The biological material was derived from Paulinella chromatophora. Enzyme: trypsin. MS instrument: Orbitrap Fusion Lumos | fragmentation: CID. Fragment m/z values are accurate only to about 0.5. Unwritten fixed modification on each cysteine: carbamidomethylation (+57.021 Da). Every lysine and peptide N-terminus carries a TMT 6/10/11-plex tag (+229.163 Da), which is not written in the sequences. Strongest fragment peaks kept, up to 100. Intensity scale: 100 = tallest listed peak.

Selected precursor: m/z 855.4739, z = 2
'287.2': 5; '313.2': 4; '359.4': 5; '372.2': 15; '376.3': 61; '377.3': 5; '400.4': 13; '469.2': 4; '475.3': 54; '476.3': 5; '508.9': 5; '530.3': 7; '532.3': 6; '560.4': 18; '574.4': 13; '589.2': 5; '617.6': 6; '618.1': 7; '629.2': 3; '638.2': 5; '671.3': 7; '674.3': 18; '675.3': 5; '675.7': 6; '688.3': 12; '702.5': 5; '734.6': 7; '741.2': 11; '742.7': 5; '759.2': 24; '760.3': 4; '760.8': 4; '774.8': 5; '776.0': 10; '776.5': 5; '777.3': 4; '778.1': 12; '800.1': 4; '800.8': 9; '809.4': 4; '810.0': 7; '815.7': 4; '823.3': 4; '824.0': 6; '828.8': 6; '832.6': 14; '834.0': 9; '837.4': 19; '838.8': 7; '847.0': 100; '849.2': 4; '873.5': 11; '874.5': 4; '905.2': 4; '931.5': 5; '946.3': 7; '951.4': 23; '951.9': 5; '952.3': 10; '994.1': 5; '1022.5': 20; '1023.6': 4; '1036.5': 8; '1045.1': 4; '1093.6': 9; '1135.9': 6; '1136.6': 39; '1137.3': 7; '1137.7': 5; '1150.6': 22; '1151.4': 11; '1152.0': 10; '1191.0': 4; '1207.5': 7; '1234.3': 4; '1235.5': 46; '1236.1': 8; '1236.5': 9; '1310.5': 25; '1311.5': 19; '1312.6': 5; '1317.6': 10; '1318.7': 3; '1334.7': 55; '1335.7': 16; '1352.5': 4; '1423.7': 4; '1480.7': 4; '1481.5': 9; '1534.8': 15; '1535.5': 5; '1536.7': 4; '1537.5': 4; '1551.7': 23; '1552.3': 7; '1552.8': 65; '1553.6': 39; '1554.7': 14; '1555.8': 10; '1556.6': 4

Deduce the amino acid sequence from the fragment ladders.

The precursor ion at m/z 855.4739 carries charge 2+, so its neutral mass is 1708.933 Da.

From the C-terminus, the y series, with water plus one proton (19.018) as its origin:
y1 376.3: +357.3 = K(+229.16)
y2 475.3: +99.0 = V
y3 574.4: +99.1 = V
y4 688.3: +113.9 = N
y6 873.5: +185.2 = perhaps A + N, or G + Q (order unknown)
y7 1036.5: +163.0 = Y
y8 1093.6: +57.1 = G
y9 1150.6: +57.0 = G
y10 1310.5: +159.9 = C(+57.02)
y11 1423.7: +113.2 = L/I
Beyond the last y ion, up to the whole peptide (MH+): 286.2 = G with the terminal +229.16

The b ladder begins at 1.007 (a proton) and is read from the N-terminus:
b1 287.2: +286.2 = G with the terminal +229.16
b2 400.4: +113.2 = L/I
b3 560.4: +160.0 = C(+57.02)
b? 674.3: +113.9 = a gap consistent with N, or G + G
b? 837.4: +163.1 = Y
b? 951.4: +114.0 = N
b? 1022.5: +71.1 = A
b? 1136.6: +114.1 = N
b? 1235.5: +98.9 = V
b? 1334.7: +99.2 = V
The whole peptide (MH+ - H2O) lies 357.2 above the last b ion, matching K(+229.16)

Match: GLCGGYNANVVK, calculated mass 1708.934 Da. The ladders do not distinguish L from I.

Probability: 0.99
Ion assignments:
376.3	y(1) +K
475.3	y(2) +V
574.4	y(3) +V
688.3	y(4) +N
873.5	y(6) +NA
1036.5	y(7) +Y
1093.6	y(8) +G
1150.6	y(9) +G
1310.5	y(10) +C
1423.7	y(11) +L
287.2	b(1) +G
400.4	b(2) +L
560.4	b(3) +C
674.3	b(5) +GG
837.4	b(6) +Y
951.4	b(7) +N
1022.5	b(8) +A
1136.6	b(9) +N
1235.5	b(10) +V
1334.7	b(11) +V
1317.6	b(11)-NH3
372.2	a(2)
532.3	a(3)
589.2	a(4)
809.4	a(6)
377.3	y(1) 13C
476.3	y(2) 13C
675.3	b(5) 13C
874.5	y(6) 13C
1023.6	b(8) 13C
1151.4	y(9) 13C
1311.5	y(10) 13C
1318.7	b(11)-NH3 13C
1335.7	b(11) 13C